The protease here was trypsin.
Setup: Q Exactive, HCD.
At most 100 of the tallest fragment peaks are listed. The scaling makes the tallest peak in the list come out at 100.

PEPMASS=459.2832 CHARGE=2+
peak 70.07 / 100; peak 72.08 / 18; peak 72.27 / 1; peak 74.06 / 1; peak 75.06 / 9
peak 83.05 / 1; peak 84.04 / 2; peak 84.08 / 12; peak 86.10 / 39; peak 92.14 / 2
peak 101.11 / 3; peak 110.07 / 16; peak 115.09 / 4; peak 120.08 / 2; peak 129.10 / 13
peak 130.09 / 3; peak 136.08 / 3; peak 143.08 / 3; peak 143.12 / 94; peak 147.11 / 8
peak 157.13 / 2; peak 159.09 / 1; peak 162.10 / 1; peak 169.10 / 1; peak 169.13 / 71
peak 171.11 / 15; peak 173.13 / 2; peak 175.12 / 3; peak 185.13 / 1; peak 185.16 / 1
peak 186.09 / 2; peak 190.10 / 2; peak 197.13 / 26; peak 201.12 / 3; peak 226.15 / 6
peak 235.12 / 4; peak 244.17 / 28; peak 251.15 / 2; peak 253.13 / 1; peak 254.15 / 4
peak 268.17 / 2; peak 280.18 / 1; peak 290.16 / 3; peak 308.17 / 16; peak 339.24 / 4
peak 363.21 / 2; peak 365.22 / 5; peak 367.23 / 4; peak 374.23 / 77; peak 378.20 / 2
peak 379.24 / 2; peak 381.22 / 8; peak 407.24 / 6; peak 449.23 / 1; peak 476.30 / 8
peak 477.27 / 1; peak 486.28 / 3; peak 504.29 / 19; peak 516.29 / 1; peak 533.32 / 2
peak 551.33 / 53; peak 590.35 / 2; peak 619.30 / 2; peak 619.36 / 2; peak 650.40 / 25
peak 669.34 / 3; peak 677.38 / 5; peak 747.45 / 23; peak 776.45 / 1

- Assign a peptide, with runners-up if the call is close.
  GIPVGIHPK [0.99]

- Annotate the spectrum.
  70.07 -> P immonium, 72.08 -> V immonium, 84.08 -> K-NH3 immonium, 86.10 -> L/I immonium, 101.11 -> K immonium, 110.07 -> H immonium, 129.10 -> y1-H2O, 130.09 -> y1-NH3, 143.12 -> a2, 147.11 -> y1, 169.13 -> internal PV-CO, 171.11 -> b2, 197.13 -> internal PV, 226.15 -> y2-H2O, 235.12 -> internal HP, 244.17 -> y2, 251.15 -> internal IH, 254.15 -> internal PVG, 268.17 -> b3, 308.17 -> internal GIH, 339.24 -> a4, 363.21 -> y3-H2O, 367.23 -> b4, 374.23 -> y7(2+), 381.22 -> y3, 407.24 -> internal VGIH, 476.30 -> y4-H2O, 504.29 -> internal PVGIH, 551.33 -> y5, 650.40 -> y6, 747.45 -> y7

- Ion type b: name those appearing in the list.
  b2, b3 and b4.

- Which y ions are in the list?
  y1, y2, y3, y5, y6 and y7.

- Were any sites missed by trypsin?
  Count: 0.